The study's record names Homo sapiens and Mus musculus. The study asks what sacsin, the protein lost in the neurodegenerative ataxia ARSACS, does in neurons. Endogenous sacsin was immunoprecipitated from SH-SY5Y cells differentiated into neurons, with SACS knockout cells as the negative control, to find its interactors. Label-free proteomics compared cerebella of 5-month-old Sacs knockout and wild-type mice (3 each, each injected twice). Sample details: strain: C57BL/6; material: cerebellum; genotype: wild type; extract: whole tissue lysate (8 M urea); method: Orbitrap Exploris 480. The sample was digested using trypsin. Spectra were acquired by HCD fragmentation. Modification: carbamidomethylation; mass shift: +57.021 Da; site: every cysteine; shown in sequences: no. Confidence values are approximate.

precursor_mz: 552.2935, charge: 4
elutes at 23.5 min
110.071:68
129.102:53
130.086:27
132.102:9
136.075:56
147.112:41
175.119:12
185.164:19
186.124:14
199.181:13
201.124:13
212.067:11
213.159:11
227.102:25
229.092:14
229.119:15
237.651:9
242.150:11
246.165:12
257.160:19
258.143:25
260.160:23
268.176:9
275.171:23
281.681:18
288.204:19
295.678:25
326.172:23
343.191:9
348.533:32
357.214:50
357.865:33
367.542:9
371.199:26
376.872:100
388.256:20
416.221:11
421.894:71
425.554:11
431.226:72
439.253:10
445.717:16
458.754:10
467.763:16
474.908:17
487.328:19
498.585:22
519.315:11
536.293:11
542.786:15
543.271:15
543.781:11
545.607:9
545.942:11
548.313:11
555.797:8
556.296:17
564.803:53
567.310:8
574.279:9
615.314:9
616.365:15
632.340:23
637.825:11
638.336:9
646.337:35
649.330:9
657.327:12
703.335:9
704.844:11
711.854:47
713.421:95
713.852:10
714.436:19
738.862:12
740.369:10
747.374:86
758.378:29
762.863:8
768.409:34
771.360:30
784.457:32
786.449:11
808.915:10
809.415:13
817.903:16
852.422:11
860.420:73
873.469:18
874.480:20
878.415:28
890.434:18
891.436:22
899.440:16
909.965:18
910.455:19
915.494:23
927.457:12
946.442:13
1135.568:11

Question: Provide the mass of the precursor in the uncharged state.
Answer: First m/z − 1.00728, then × 4: 2205.145 Da.

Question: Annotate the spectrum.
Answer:
147.112	y1
275.171	y2
388.256	y3
487.328	y4
616.365	y5
713.421	y6
357.214	y6++
784.457	y7
915.494	y8
1135.568	y10
808.915	y15++
519.315	b4
260.160	b4++
295.678	b5++
467.763	b9++
536.293	b10++
357.865	b10+++
564.803	b11++
376.872	b11+++
646.337	b12++
431.226	b12+++
711.854	b13++
474.908	b13+++
747.374	b14++
498.585	b14+++
860.420	b16++
909.965	b17++
129.102	y1-H2O
130.086	y1-NH3
257.160	y2-H2O
258.143	y2-NH3
268.176	b2-NH3
458.754	b9-H2O++
555.797	b11-H2O++
556.296	b11-NH3++
637.825	b12-NH3++
703.335	b13-NH3++
738.862	b14-NH3++
185.164	int(VL-CO)
201.124	int(EV-CO)
213.159	int(VL)
227.102	int(PE)
229.119	int(EV)
242.150	int(LQ)
326.172	int(PEV)
439.253	int(PEVL)
567.310	int(PEVLQ)
110.071	imm H
136.075	imm Y
809.415	y15++ M+1

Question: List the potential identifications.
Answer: KRPHASVGTHGYMAPEVLQK, 99%